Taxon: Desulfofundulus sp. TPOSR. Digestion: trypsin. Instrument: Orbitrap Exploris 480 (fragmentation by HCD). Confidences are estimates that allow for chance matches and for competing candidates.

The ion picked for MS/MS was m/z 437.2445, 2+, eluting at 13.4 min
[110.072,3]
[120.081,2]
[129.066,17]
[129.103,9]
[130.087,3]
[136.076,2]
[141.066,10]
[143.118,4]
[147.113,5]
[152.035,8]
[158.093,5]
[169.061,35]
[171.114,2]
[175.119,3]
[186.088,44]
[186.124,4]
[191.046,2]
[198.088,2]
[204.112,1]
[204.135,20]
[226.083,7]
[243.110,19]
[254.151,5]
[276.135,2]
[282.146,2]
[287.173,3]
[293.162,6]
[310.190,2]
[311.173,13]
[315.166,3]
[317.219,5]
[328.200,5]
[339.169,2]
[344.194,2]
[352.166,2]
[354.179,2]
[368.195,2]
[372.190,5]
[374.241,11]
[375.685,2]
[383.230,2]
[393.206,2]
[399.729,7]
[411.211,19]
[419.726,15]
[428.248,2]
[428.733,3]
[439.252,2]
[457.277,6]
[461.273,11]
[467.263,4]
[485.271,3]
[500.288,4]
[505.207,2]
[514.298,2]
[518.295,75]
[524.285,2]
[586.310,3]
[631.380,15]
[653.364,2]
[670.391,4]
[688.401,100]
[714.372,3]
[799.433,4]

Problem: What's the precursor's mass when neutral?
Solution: Subtract 1.00728 from the m/z and multiply the result by 2: 872.474 Da.

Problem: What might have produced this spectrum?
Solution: GQGIGSGLGK
Assignment confidence: 0.99
Not ruled out: nothing close

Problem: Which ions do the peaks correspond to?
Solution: y8 = 688.401, y6 = 518.295, b2 = 186.088, b2-NH3 = 169.061, y2 = 204.135, b3 = 243.110, y7 = 631.380, y4 = 374.241, y5 = 461.273, y1-H2O = 129.103, y9-H2O++ = 399.729, b3-NH3 = 226.083, y1 = 147.113, y3 = 317.219, a2 = 158.093, y8-H2O = 670.391, internal-GI-CO = 143.118, y2-H2O = 186.124, y9-NH3 = 799.433, y6-H2O = 500.288, internal-GIGS = 315.166, precursor-NH3++ = 428.733, y1-NH3 = 130.087, b4-NH3 = 339.169, internal-GI = 171.114

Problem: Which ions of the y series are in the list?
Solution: y1, y2, y3, y4, y5, y6, y7 and y8.